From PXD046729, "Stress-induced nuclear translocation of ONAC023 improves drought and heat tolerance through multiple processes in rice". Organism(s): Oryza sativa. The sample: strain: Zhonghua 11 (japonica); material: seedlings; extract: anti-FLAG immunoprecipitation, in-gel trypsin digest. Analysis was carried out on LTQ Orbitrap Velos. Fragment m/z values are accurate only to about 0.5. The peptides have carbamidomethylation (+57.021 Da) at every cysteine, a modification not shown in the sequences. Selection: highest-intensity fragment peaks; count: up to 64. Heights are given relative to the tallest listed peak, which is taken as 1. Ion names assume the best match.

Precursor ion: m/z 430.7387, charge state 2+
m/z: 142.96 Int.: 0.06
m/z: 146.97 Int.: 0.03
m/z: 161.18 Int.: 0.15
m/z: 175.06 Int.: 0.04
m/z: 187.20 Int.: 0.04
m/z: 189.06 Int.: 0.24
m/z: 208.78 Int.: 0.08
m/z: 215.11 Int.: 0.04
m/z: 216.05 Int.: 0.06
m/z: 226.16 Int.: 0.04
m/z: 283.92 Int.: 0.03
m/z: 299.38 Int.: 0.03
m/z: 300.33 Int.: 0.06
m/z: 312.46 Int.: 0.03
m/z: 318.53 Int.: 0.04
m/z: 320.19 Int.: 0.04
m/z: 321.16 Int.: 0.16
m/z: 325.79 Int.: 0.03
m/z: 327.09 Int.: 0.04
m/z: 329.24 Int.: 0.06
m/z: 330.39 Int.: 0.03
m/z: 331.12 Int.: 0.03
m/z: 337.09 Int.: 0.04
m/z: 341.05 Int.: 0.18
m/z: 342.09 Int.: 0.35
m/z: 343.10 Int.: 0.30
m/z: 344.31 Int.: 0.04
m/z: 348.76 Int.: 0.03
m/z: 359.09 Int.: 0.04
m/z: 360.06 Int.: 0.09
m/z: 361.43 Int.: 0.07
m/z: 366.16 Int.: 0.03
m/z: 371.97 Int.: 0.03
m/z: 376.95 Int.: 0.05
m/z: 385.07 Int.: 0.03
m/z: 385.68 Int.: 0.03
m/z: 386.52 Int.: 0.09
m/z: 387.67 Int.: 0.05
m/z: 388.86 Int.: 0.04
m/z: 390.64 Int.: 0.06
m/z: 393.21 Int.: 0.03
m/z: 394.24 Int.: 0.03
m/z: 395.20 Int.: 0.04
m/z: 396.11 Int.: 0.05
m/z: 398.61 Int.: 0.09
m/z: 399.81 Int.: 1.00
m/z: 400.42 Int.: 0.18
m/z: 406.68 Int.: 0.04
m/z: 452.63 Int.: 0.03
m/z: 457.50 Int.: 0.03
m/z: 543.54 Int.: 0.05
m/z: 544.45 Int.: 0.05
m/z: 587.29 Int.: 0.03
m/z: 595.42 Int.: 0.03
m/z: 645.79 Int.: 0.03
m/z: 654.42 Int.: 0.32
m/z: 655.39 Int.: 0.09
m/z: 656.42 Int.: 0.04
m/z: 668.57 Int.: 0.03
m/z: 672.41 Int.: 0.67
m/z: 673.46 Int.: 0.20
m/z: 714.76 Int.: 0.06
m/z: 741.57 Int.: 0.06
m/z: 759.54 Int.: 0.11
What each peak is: 189.06: y1 | 654.42: b6-H2O | 672.41: b6 | 673.46: b6 13C
Peptide matches:
- [+42.0106]-TSIKAEK[+42.0106] - 0.95
Theoretical neutral mass: 859.4651 Da
Explained intensity: 23%
Precursor neutral mass: 859.463 Da
Residues the ladder does not order: T1-E6